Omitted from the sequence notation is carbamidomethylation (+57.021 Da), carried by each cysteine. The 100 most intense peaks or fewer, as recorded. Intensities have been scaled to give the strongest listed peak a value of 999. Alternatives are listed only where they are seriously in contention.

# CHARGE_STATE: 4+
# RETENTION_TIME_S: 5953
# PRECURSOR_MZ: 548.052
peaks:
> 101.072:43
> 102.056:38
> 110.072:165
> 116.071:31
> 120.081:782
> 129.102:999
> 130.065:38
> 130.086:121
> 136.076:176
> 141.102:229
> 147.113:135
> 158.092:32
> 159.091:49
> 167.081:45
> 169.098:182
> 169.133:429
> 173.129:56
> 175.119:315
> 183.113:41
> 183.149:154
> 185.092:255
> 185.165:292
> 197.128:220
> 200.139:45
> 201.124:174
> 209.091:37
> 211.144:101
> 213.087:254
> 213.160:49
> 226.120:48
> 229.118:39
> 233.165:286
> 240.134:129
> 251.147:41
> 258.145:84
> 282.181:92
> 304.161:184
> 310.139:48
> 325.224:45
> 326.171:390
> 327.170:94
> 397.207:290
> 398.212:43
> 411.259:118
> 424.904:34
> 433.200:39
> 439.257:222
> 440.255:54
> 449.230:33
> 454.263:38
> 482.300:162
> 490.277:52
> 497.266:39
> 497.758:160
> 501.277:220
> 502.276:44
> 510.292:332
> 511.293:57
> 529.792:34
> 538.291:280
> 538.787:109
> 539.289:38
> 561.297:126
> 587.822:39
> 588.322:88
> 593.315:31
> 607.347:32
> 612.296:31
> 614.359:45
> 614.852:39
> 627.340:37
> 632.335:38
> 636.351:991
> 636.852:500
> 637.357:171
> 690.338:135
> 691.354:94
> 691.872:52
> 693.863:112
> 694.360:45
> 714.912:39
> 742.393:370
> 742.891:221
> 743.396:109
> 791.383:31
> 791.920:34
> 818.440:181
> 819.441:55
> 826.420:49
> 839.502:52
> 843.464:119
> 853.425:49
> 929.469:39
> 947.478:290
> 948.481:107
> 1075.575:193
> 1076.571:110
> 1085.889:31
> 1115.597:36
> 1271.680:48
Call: APLDIPVPDPVKEKEKEER
Confidence in the match: very high
Runners-up: none close
Modified residues: none
Elemental formula: C97H161N25O32
Cleavages seen: 17 of 18
From protein: Proteasome activator complex subunit 1 (PSME1, Q06323)
Species: Homo sapiens
Measured neutral mass: 2188.179 Da
Fragment matches:
| m/z | ion |
|---|---|
| 175.119 | y1 +R |
| 304.161 | y2 +E |
| 433.200 | y3 +E |
| 561.297 | y4 +K |
| 690.338 | y5 +E |
| 818.440 | y6 +K |
| 947.478 | y7 +E |
| 1075.575 | y8 +K |
| 538.291 | y8 2+ |
| 587.822 | y9 2+ +V |
| 1271.680 | y10 +P |
| 636.351 | y10 2+ |
| 693.863 | y11 2+ +D |
| 742.393 | y12 2+ +P |
| 791.920 | y13 2+ +V |
| 169.098 | b2 +AP |
| 282.181 | b3 +L |
| 397.207 | b4 +D |
| 510.292 | b5 +I |
| 607.347 | b6 +P |
| 158.092 | y1-NH3 |
| 929.469 | y7-H2O |
| 627.340 | y10-H2O 2+ |
| 141.102 | a2 |
| 482.300 | a5 |
| 310.139 | int(PDP) |
| 325.224 | int(PVK) |
| 326.171 | int(PLD) |
| 439.257 | int(PLDI) |
| 454.263 | int(PVKE) |
| 102.056 | imm. E |
| 398.212 | b4 iso1 |
| 511.293 | b5 iso1 |
| 636.852 | y10 2+ iso1 |
| 637.357 | y10 2+ iso2 |
| 694.360 | y11 2+ iso1 |
| 742.891 | y12 2+ iso1 |
| 743.396 | y12 2+ iso2 |
| 819.441 | y6 iso1 |
| 948.481 | y7 iso1 |
| 1076.571 | y8 iso1 |

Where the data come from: This one is from Homo sapiens. Sample details: material: peripheral blood mononuclear cells; treatment: inflammatory stimulation; extract: cytoplasmic protein fraction; method: Q Exactive, shotgun LC-MS/MS. Digestion enzyme: trypsin. Method used for fragmentation: HCD.